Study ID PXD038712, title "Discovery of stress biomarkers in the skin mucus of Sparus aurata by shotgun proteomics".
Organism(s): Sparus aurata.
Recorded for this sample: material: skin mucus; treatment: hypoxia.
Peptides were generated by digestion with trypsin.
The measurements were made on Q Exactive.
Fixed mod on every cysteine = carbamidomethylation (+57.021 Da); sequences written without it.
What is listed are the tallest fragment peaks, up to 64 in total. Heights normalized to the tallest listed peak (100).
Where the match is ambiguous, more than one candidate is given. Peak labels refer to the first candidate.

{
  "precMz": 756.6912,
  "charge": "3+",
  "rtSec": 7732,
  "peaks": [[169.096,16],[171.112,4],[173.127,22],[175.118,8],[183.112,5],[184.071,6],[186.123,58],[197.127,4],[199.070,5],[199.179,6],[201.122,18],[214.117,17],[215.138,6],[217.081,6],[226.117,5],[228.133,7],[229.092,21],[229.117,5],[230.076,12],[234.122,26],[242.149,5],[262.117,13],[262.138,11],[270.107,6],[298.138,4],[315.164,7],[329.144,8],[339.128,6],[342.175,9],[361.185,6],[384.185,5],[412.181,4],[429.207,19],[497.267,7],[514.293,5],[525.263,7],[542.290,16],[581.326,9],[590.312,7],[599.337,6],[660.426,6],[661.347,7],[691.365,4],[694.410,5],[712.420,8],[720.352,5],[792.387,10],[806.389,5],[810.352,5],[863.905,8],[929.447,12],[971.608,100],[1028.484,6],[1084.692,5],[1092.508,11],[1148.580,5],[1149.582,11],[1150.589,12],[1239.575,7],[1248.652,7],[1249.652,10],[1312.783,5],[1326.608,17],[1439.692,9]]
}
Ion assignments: 186.123 is a(2); 214.117 is b(2); 262.138 is y(2); 329.144 is VND internal; 590.312 is y(6); 661.347 is y(7); 720.352 is y(13)²⁺; 792.387 is y(8); 806.389 is y(15)²⁺; 863.905 is y(16)²⁺; 929.447 is y(9); 1092.508 is y(10); 1239.575 is y(11); 1326.608 is y(12); 1439.692 is y(13)
Potential peptides: {"NVNDVDTALSFYHMAGASIDK": 0.99}
Molecular formula: C98H150N26O34S; Calculated monoisotopic mass: 2267.0528 Da; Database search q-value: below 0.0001; Protein: Calcium uptake protein 1, mitochondrial (MICU1, A0A671YSS3); Location: 387-407